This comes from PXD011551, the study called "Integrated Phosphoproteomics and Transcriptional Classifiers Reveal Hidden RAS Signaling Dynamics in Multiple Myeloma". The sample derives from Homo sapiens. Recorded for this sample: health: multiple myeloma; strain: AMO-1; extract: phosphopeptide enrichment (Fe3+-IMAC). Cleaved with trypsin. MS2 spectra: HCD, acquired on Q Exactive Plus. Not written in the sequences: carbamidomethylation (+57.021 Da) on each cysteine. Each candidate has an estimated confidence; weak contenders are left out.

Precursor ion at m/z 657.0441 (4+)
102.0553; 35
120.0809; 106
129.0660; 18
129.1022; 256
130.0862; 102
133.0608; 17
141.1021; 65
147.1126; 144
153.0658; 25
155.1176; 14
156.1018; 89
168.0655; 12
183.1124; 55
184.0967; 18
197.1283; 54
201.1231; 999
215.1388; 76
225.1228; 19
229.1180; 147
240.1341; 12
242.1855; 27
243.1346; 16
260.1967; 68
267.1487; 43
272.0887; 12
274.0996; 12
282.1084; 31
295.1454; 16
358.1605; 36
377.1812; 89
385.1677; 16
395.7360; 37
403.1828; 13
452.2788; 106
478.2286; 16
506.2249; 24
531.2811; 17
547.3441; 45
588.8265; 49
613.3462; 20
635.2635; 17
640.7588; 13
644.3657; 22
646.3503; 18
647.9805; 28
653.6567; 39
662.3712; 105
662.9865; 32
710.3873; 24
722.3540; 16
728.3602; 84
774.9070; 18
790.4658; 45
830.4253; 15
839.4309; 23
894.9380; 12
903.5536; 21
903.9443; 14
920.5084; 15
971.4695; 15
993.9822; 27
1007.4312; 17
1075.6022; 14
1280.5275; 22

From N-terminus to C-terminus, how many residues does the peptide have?
Peptide length = 22 residues.

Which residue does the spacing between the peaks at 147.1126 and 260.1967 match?
The separation is 113.0841, consistent with leucine or isoleucine (L/I) at residue mass 113.0841.

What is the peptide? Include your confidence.
DIEIS(+79.97)T(+79.97)EEEKDTGDLKDSSLLK [firm]

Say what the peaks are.
102.0553 = imm. E, 129.1022 = y1-H2O, 130.0862 = y1-NH3, 147.1126 = y1, 201.1231 = a2, 215.1388 = internal IE-CO, 225.1228 = internal IE-H2O, 229.1180 = b2, 242.1855 = y2-H2O, 243.1346 = internal IE, 260.1967 = y2, 358.1605 = b3, 395.7360 = y7++, 403.1828 = internal DSSL, 452.2788 = y8++, 547.3441 = y5, 588.8265 = y11++, 644.3657 = y6-H2O, 662.3712 = y6, 710.3873 = y13++, 774.9070 = y14++, 790.4658 = y7, 830.4253 = y15-H2O++, 839.4309 = y15++, 894.9380 = y16-H2O++, 903.5536 = y8, 903.9443 = y16++, 1075.6022 = y10